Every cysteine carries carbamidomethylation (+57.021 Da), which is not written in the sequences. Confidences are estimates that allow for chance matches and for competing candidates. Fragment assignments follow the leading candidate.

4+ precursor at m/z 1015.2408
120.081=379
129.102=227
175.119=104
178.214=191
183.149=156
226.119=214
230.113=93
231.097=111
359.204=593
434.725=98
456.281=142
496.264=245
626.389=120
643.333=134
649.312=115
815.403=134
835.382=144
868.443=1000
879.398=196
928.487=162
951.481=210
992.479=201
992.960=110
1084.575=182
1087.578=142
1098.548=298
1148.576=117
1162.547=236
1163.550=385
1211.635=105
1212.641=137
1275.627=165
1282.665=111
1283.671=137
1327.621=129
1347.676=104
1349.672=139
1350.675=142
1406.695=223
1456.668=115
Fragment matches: no ion series assigned
Putative peptide: none found
Neutral mass: 4056.934 Da

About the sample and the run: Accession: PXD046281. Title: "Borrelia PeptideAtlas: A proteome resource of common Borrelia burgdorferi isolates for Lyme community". Sample origin: Borreliella burgdorferi. The sample: run type: fraction series; strain: B31-5A4; extract: total proteome, high pH reversed-phase fractionation; fraction: fraction 8.